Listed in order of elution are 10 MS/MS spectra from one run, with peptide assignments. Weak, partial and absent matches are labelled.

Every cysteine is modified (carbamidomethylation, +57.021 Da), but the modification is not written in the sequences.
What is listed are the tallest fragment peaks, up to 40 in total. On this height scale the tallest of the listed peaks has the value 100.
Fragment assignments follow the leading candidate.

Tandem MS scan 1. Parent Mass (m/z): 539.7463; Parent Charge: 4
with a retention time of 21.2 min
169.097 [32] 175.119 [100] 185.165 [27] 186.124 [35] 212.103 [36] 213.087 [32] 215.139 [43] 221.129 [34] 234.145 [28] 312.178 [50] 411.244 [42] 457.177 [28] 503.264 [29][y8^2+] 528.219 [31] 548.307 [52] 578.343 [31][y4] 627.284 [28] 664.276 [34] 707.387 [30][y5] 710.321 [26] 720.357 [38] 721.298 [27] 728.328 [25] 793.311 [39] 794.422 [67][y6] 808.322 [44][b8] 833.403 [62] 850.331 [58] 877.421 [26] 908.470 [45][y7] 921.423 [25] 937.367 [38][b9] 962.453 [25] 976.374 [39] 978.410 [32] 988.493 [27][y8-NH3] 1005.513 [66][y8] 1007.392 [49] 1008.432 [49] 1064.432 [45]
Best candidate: SGGGRYDDEVDPNSEQFRK
Conf.: 90%
Precursor error: -0.3 ppm
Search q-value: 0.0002
Order taken from the database: S1-D8, V10-D11, Q16-K19

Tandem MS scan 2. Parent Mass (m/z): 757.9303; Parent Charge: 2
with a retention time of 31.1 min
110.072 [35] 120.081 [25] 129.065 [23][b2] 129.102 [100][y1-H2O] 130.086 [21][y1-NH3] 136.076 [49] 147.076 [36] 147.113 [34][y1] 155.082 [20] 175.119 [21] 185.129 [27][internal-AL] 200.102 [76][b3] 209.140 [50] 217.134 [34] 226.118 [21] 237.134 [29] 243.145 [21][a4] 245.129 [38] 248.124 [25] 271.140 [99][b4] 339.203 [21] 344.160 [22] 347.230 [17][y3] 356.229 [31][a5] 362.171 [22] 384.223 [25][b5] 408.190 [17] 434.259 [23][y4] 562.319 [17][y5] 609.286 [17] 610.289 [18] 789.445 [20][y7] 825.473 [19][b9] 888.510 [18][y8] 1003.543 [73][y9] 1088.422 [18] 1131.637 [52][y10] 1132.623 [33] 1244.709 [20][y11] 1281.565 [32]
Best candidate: GAAALKDVVQQSSLK
Conf.: 99%
Precursor error: -0.2 ppm
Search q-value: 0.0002
Order taken from the database: G1-A2, S13-L14

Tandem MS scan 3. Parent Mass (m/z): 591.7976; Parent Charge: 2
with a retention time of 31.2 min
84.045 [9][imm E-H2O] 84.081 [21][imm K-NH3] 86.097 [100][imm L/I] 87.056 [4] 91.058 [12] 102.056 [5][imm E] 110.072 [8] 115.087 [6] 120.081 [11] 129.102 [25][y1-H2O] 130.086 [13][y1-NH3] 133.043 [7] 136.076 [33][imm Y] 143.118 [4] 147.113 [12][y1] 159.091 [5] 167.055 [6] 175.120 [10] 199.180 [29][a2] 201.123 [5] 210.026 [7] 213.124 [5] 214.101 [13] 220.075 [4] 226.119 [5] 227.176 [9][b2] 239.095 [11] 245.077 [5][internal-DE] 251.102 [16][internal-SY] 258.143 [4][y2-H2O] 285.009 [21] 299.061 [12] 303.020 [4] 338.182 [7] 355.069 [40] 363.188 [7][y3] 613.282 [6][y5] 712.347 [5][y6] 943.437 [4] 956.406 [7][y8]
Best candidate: LLDEVSYSEK
Conf.: 99%
Precursor error: -0.8 ppm
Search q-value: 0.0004
Order taken from the database: D3-E4, S6-Y7, S8-E9

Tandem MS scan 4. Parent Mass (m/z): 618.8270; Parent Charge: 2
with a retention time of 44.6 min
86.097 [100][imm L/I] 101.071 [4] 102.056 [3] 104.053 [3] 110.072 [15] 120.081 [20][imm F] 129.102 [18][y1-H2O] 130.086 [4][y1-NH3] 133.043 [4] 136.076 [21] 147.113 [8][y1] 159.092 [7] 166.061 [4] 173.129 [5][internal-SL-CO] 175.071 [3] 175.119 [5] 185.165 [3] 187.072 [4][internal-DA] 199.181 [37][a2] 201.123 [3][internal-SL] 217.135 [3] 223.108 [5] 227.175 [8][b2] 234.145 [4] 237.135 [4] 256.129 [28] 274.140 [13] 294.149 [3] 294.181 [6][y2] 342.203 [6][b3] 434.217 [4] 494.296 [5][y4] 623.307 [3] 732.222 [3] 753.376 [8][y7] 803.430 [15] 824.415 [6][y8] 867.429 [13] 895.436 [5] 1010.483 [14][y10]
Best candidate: IIDAASGDSLFK
Conf.: 70%
Next best: ILDAASGDSLFK, probability 30%

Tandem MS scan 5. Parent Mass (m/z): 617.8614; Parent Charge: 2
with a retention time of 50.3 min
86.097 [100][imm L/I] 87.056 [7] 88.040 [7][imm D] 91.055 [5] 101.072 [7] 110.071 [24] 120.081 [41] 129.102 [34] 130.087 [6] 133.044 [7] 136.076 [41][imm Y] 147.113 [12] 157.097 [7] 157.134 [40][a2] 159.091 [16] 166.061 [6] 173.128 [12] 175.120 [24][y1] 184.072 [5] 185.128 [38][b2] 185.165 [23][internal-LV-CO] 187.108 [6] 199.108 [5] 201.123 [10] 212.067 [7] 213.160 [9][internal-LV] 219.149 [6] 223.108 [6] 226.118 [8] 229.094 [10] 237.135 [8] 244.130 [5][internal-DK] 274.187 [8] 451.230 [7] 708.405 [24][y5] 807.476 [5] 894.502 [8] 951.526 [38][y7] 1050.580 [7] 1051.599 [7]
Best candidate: ALVDKLYEKR
Conf.: 90%
Precursor error: +0.1 ppm
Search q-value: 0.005
Order taken from the database: A1-L2, D4-K5, L6-K9

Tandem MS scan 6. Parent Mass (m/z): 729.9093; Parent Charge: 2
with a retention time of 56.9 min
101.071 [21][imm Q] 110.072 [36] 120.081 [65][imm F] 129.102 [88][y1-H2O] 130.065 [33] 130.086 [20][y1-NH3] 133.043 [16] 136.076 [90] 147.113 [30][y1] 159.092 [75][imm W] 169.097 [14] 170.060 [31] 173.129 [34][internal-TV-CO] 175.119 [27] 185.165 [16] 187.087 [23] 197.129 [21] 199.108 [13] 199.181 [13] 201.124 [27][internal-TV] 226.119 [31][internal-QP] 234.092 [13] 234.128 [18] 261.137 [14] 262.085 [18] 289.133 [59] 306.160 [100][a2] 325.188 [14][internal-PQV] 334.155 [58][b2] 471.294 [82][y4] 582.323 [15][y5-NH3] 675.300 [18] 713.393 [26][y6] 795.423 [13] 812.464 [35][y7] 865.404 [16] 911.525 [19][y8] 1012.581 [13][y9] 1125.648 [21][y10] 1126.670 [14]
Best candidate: WFITVVNQPQVK
Conf.: 99%
Precursor error: +0.7 ppm
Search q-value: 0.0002
Order taken from the database: W1-F2, N7-Q8, P9-V11

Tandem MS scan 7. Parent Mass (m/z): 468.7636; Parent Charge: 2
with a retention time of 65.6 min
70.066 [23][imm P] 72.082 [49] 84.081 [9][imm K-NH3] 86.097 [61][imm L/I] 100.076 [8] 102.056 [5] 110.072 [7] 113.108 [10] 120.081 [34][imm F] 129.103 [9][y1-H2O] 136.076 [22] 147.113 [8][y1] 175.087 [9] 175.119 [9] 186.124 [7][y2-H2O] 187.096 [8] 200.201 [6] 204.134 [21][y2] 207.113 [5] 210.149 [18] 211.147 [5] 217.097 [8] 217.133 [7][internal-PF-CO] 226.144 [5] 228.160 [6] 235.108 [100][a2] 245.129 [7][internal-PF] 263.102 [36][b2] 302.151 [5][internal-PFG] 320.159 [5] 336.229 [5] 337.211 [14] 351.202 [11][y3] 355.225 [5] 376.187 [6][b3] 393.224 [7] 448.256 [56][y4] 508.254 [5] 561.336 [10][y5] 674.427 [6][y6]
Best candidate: DFLIPFGK
Conf.: 99%
Precursor error: +1.1 ppm
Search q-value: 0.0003
Order taken from the database: D1-F2

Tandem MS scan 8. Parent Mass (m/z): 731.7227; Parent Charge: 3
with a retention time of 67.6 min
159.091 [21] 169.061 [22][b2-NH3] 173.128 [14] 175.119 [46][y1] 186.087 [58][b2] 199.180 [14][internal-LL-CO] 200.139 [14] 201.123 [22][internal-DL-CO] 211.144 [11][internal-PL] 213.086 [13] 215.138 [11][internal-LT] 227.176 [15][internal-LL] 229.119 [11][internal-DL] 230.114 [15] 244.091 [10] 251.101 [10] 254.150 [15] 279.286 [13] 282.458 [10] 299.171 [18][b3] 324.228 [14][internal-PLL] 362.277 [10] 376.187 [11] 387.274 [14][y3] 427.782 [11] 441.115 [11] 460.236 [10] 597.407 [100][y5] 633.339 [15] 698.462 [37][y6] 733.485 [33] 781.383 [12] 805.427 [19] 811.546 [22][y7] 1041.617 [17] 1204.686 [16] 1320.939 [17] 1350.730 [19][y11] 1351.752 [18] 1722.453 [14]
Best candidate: ANLEEGTKFYNDLTPLLVR
Conf.: 90%
Precursor error: -0.7 ppm
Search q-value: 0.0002
Order taken from the database: A1-N2, E4-K8, F9-D12, P15-L16, L17-V18

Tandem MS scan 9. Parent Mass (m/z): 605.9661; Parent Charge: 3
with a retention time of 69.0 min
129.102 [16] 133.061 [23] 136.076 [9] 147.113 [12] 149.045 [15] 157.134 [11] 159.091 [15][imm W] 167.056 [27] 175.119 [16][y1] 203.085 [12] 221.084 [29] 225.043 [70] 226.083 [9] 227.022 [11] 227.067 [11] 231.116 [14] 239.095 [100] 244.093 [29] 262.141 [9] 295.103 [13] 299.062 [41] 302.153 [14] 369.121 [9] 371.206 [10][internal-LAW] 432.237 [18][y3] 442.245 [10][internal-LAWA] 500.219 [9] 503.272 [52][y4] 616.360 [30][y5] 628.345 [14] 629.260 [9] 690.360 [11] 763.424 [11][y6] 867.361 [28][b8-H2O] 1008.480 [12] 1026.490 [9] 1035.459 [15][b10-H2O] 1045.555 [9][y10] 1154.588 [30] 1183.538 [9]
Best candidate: ELDEHFGGPAFLAWAR
Conf.: 90%
Precursor error: +1.3 ppm
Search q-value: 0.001
Order taken from the database: E1-F6, G7-A10, W14-A15

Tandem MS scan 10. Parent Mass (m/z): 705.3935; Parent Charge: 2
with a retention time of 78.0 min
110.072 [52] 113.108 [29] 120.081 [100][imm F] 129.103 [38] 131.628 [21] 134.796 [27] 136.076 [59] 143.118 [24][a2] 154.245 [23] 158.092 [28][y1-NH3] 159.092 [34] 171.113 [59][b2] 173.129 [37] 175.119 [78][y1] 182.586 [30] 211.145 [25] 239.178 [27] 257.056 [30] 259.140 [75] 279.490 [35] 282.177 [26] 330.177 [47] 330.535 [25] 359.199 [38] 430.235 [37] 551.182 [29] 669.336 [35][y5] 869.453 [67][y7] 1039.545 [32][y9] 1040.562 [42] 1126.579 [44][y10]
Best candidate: VALSGLTVAEFFR
Conf.: 99%
Precursor error: +0.7 ppm
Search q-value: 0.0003
Order taken from the database: V1-A2, G5-L6, T7-V8, A9-F12

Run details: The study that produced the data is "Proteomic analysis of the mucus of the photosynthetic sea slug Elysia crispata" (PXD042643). This one is from Elysia crispata. Mucus extracted in Tris/urea/SDS buffer, reduced, alkylated, acetone-precipitated; SDS-PAGE, in-gel trypsin digestion; nanoLC (EASY-Spray C18, 120 min gradient) on Q Exactive Orbitrap MS/MS. Cleaved with trypsin. Recorded with HCD fragmentation (instrument: Q Exactive).